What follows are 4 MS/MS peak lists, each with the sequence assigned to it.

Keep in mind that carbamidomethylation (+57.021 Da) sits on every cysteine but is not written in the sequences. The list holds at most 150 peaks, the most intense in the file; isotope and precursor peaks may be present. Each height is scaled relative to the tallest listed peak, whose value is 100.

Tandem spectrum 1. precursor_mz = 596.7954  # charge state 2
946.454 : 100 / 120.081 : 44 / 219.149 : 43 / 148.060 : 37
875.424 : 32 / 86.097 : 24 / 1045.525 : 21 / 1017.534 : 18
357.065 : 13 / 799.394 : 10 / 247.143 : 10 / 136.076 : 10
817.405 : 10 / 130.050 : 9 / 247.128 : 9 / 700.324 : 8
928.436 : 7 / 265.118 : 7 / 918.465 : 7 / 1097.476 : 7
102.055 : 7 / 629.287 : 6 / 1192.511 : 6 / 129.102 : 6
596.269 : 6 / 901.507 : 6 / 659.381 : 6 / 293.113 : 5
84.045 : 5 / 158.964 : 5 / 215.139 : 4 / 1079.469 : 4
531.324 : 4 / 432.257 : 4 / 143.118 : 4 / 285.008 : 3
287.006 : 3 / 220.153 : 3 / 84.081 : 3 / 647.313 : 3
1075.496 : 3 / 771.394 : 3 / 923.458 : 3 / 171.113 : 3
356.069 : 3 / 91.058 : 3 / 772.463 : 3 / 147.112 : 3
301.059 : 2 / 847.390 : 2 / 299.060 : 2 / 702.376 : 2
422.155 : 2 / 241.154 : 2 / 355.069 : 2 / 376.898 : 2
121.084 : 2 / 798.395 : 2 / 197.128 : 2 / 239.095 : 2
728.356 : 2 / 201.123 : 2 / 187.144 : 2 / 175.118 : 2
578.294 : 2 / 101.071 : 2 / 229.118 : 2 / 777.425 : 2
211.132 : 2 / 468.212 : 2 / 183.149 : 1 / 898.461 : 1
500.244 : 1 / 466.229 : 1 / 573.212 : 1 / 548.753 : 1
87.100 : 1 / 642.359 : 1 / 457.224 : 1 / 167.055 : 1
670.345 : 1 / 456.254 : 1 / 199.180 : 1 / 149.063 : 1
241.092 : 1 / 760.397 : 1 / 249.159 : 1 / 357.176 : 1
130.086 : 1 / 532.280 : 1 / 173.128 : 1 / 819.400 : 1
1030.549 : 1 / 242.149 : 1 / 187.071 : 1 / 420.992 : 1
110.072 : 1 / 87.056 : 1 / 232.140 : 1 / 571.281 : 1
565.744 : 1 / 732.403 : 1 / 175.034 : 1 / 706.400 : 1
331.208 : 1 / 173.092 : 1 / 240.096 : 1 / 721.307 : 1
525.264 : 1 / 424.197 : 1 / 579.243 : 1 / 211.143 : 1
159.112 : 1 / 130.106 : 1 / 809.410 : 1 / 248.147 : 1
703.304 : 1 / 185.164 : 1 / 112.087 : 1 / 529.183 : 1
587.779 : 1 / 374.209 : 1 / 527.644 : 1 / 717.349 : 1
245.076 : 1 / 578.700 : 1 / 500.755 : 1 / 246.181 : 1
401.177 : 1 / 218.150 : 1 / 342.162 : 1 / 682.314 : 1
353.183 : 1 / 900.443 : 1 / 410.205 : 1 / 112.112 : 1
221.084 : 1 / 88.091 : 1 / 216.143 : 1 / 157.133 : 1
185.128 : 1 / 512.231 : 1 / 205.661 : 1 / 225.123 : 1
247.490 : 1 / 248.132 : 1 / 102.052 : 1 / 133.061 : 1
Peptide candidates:
1. FVEDRLDAVE: firm, 99%
Marked peaks: E-18 immonium at 84.05, L/I immonium at 86.10, L/I immonium 13C at 87.10, E immonium at 102.06, R-17 immonium at 112.09, F immonium at 120.08, F immonium 13C at 121.08, y1-18 at 130.05, internal-AV-28 at 143.12, y1 at 148.06, y1 13C at 149.06, internal-AV at 171.11, internal-DA at 187.07, a2 at 219.15, a2 13C at 220.15, y2-18 at 229.12, internal-ED at 245.08, y2 at 247.13, b2 at 247.14, y2 13C at 248.13, b2 13C at 248.15, internal-EDR at 401.18, internal-RLDA at 456.25, internal-VEDR at 500.24, b5 at 647.31, y6 at 702.38, a6 at 732.40, b6 at 760.40, y7-18 at 799.39, y7 at 817.41, b7 at 875.42, a8 at 918.47, b8 at 946.45, a9 at 1017.53, b9 at 1045.53

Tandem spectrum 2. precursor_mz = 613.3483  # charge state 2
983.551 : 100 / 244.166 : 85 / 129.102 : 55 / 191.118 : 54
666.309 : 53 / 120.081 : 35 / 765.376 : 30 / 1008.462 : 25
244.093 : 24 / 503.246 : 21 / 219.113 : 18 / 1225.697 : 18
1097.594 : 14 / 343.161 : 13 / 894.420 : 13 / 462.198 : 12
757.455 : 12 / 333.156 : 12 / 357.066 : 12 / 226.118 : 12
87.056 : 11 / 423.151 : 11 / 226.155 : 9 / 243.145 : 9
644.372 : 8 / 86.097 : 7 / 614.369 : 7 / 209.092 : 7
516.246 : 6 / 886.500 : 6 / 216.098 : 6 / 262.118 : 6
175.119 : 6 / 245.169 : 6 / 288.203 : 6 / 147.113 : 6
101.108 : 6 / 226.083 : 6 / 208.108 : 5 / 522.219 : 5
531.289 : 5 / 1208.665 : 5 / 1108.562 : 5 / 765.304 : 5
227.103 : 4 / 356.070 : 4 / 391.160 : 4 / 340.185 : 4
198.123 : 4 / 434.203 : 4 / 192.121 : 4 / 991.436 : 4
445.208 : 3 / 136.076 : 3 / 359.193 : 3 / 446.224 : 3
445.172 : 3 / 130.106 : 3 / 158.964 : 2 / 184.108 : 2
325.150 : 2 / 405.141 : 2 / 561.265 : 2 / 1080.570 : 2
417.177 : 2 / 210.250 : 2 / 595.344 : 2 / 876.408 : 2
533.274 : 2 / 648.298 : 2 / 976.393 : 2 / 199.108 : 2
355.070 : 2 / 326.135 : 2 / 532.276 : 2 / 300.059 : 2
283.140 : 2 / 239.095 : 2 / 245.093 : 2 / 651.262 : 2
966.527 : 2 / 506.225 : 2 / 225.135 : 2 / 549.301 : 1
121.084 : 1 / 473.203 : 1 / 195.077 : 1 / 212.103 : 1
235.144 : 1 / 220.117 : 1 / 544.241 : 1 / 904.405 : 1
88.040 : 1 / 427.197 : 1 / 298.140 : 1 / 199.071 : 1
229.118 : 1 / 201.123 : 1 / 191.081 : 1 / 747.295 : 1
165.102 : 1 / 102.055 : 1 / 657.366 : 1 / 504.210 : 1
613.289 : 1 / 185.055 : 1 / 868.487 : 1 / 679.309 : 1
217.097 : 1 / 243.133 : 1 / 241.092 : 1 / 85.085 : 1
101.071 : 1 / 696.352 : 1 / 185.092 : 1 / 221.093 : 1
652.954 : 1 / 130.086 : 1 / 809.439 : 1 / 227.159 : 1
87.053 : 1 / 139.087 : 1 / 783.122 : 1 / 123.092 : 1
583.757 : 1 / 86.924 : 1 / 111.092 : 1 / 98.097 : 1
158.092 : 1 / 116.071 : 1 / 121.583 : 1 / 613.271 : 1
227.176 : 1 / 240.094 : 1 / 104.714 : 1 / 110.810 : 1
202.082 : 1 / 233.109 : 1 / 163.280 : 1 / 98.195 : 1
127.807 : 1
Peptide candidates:
1. KNPELINELR: firm, 99%
Marked peaks: L/I immonium at 86.10, N immonium at 87.06, a1 at 101.11, E immonium at 102.06, y1-17 at 158.09, y1 at 175.12, b2-18 at 225.14, b2-17 at 226.12, b2 at 243.15, y2 at 288.20, internal-PEL at 340.19, y4 at 531.29, y9^2+ at 549.30, y5 at 644.37, internal-PELINE at 696.35, y6 at 757.46, y7-18 at 868.49, y7 at 886.50, y8-17 at 966.53, y8 at 983.55, y9-17 at 1080.57, y9 at 1097.59, precursor at 1225.70

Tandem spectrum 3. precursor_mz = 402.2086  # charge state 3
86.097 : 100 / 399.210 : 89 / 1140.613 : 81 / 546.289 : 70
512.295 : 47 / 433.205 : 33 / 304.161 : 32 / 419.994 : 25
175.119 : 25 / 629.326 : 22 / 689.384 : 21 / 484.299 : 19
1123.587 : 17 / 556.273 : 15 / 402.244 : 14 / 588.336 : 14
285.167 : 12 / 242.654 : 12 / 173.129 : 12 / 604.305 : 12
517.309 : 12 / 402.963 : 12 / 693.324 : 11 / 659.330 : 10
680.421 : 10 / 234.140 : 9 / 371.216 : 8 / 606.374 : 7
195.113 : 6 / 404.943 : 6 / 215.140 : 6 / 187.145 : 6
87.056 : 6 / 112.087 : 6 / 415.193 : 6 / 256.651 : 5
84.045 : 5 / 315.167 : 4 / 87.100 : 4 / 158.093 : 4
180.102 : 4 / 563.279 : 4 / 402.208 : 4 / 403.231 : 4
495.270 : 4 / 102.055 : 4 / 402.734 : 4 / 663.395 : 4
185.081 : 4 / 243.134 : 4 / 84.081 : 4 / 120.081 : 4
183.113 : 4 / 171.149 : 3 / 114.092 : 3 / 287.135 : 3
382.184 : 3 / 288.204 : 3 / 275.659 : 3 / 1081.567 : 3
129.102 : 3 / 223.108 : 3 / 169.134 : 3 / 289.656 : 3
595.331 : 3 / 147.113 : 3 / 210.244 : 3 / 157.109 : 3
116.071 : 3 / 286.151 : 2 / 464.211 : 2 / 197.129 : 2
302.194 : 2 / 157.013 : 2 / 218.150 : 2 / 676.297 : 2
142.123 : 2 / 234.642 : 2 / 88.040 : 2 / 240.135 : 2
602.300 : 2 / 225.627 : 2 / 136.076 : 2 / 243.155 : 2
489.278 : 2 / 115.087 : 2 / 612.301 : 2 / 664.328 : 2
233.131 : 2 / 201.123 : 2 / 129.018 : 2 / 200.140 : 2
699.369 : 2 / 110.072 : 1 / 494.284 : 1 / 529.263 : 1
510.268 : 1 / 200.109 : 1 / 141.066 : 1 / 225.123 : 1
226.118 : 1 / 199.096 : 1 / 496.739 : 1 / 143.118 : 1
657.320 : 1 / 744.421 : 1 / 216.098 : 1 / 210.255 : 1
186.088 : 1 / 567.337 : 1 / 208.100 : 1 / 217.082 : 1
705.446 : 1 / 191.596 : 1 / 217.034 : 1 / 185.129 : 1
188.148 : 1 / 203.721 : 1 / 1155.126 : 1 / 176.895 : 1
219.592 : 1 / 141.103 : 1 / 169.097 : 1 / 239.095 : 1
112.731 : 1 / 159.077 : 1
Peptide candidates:
1. RQNLM(ox)LEER: firm, 99%
Marked peaks: E-18 immonium at 84.05, L/I immonium at 86.10, N immonium at 87.06, L/I immonium 13C at 87.10, E immonium at 102.06, R-17 immonium at 112.09, y1-18 at 157.11, y1-17 at 158.09, y1 at 175.12, b3-17^2+ at 191.60, b3^2+ at 200.11, y3-18^2+ at 208.10, internal-LE-28 at 215.14, internal-LE-18 at 225.12, internal-LE at 243.13, b4^2+ at 256.65, b2 at 285.17, y2-18 at 286.15, y2-17 at 287.14, y2 at 304.16, a3 at 371.22, b3-17 at 382.18, b3 at 399.21, precursor^3+ at 402.21, y3-18 at 415.19, y3 at 433.21, a4 at 484.30, b4-18 at 494.28, b4-17 at 495.27, b4 at 512.30, y4-17 at 529.26, y4 at 546.29, b5-64 at 595.33, y5-64 at 629.33, b5 at 659.33, y5-17 at 676.30, y5 at 693.32

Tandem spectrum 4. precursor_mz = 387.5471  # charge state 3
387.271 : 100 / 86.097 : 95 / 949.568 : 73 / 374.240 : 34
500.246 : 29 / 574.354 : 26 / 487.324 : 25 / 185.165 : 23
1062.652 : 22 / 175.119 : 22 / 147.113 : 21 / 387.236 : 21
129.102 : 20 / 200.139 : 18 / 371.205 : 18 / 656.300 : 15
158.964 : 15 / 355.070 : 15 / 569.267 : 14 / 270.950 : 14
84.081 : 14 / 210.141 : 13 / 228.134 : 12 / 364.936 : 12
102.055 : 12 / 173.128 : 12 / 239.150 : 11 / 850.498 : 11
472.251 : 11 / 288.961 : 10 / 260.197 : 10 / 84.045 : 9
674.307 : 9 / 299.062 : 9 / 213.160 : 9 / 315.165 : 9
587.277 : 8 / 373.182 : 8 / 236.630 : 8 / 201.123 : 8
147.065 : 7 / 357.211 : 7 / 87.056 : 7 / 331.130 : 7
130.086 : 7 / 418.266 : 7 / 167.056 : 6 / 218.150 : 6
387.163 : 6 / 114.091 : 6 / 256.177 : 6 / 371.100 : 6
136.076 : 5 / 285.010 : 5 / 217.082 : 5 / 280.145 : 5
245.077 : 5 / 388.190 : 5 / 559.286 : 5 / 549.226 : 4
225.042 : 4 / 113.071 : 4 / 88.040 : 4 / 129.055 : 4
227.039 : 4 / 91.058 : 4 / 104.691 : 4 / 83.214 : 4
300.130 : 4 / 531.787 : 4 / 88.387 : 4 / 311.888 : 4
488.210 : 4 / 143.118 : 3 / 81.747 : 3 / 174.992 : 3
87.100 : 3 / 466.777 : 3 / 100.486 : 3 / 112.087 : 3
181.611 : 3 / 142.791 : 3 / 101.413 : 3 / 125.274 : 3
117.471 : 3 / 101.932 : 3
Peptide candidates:
1. VRDESSINIK: firm, 99%
Marked peaks: E-18 immonium at 84.05, K-17 immonium at 84.08, L/I immonium at 86.10, N immonium at 87.06, L/I immonium 13C at 87.10, D immonium at 88.04, E immonium at 102.06, R-17 immonium at 112.09, y1-18 at 129.10, y1-17 at 130.09, y1 at 147.11, b2-17 at 239.15, b2 at 256.18, y2 at 260.20, internal-SIN at 315.17, y3-17 at 357.21, b3 at 371.21, y3 at 374.24, a4 at 472.25, y4 at 487.32, internal-RDES at 488.21, b4 at 500.25, a5 at 559.29, b5-18 at 569.27, y5 at 574.35, b5 at 587.28, b6-18 at 656.30, b6 at 674.31

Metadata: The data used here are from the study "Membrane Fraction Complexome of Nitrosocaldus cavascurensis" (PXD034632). Derived from Candidatus Nitrosocaldus cavascurensis. Peptides were generated by digestion with trypsin. The mass spectrometer used for acquisition was Q Exactive HF. Fragment peaks have been charge-reduced to 1+ wherever their charge could be determined.